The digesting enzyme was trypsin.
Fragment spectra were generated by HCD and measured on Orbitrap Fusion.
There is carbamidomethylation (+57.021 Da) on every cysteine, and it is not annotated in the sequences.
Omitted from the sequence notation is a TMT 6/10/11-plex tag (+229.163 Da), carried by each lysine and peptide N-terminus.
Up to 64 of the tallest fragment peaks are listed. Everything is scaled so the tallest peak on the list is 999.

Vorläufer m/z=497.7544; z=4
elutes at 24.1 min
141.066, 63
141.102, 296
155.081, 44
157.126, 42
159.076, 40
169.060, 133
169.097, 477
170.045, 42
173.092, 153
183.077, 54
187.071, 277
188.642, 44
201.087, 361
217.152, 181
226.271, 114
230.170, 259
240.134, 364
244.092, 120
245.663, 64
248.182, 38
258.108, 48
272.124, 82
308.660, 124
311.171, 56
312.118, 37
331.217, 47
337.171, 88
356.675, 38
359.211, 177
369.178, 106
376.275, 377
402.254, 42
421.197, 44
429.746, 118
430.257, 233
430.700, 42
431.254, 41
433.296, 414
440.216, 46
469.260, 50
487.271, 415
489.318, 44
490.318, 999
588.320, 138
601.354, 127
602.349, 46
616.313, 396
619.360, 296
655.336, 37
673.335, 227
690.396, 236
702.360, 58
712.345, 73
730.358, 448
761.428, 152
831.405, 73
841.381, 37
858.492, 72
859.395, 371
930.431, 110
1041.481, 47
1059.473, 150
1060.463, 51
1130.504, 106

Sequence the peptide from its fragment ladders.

With m/z 497.7544 and charge 4+, the precursor has a neutral mass of 1986.988 Da.

y series, read from the C-terminus, starting from water plus a proton (19.018):
y1 376.275: +357.257 = K(+229.16)
y2 433.296: +57.021 = G
y3 490.318: +57.022 = G
y4 619.360: +129.042 = E
y5 690.396: +71.036 = A
y6 761.428: +71.032 = A
y7 858.492: +97.064 = P
Final y -> MH+: 1129.50 = an unread stretch

Stepping through the b ions from the N-terminus, beginning from a proton (1.007):
b1 359.211: +358.204 = E with the terminal +229.16
b? 487.271: +128.060 = tentatively Q, or A + G, order unknown
b? 616.313: +129.042 = E
b? 673.335: +57.022 = G
b? 730.358: +57.023 = G
b? 859.395: +129.037 = E
b? 930.431: +71.036 = A
b? 1059.473: +129.042 = E
b? 1130.504: +71.031 = A

Sequence with mass gaps: E[gap 128.060]EGGEAEAPAAEGGK.

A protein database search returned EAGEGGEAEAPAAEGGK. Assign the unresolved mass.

128.060 Da is AG, whose residues add up to 128.059.
Total: 1986.990 Da calculated, 1986.988 Da from the precursor.

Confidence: 0.99
Fragment annotation: 490.318 (y(3)) | 169.097 (int(AP)) | 730.358 (b(6)) | 487.271 (b(3)) | 433.296 (y(2)) | 616.313 (b(4)) | 376.275 (y(1)) | 859.395 (b(7)) | 240.134 (int(APA)) | 201.087 (int(EA)) | 619.360 (y(4)) | 141.102 (int(AP-CO)) | 187.071 (int(GE)) | 230.170 (cleaved tag) | 690.396 (y(5)) | 673.335 (b(5)) | 217.152 (y(2)^2+) | 359.211 (b(1)) | 173.092 (int(EA-CO)) | 761.428 (y(6)) | 1059.473 (b(9)) | 588.320 (a(4)) | 169.060 (int(GE-H2O)) | 601.354 (y(4)-H2O) | 244.092 (int(GEG)) | 429.746 (y(7)^2+) | 930.431 (b(8)) | 1130.504 (b(10)) | 369.178 (int(AEAP)) | 272.124 (int(AEA)) | 712.345 (b(6)-H2O) | 831.405 (a(7)) | 858.492 (y(7)) | 245.663 (y(3)^2+) | 702.360 (a(6)) | 311.171 (int(APAA)) | 183.077 (int(EA-H2O)) | 469.260 (b(3)-H2O) | 258.108 (int(AGE)) | 331.217 (a(1)) | 188.642 (y(1)^2+) | 402.254 (a(2)) | 159.076 (int(GE-CO)) | 841.381 (b(7)-H2O)